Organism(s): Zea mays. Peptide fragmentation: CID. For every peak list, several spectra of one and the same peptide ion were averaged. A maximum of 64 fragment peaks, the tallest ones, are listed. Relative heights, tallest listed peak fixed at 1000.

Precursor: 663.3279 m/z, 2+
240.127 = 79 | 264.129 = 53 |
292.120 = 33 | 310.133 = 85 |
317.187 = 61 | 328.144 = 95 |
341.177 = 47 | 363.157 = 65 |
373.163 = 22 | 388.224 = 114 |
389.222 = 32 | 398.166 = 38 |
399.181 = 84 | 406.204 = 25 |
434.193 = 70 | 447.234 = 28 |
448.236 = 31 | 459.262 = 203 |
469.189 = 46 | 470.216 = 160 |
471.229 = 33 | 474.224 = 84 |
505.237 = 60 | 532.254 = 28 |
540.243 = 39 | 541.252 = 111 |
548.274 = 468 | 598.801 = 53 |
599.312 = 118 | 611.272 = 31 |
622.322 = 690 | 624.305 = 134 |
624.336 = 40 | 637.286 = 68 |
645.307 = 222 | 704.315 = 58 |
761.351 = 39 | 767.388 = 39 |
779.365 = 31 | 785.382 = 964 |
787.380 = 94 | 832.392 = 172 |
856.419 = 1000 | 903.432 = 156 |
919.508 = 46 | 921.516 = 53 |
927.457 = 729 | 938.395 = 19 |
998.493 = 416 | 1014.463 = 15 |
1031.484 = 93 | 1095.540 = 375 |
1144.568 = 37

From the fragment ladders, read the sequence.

Precursor: m/z 663.3279; charge: 2+; neutral mass: 1324.641 Da.

Reading from the C-terminal end, the y series starts at water plus a proton (19.018):
y? 317.187: +298.169 = an unread stretch
y? 388.224: +71.037 = A
y? 459.262: +71.038 = A
y? 622.322: +163.060 = Y
y? 785.382: +163.060 = Y
y? 856.419: +71.037 = A
y? 927.457: +71.038 = A
y? 998.493: +71.036 = A
y? 1095.540: +97.047 = P
From the final y ion to the full peptide (MH+): 230.11 = perhaps E + T, or M + V (order unknown)

b series read N-terminus first; origin at a proton (1.007):
b? 328.144: +327.137 = an unread stretch
b? 399.181: +71.037 = A
b? 470.216: +71.035 = A
b? 541.252: +71.036 = A
b? 704.315: +163.063 = Y

Result: [gap 230.11]PAAAYYAA[gap 298.169], incomplete where a mass is shown.

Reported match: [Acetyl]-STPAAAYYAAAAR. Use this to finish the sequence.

- [Acetyl]-ST: calculated 230.090, observed 230.11
- AAR: calculated 298.175, observed 298.169
Total: 1324.641 Da calculated, 1324.641 Da from the precursor.

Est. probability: 0.99
Peak labels:
240.13  int. PAA
310.13  b3-H2O+
317.19  y3+
328.14  b3+
341.18  int. TPAA
388.22  y4+
389.22  y4+ 13C
398.17  int. AYY
399.18  b4+
459.26  y5+
470.22  b5+
474.22  int. PAAAY
541.25  b6+
548.27  y11++
598.80  y12++
622.32  y6+
637.29  int. PAAAYY
704.32  b7+
785.38  y7+
856.42  y8+
927.46  y9+
938.40  b9+
998.49  y10+
1095.54  y11+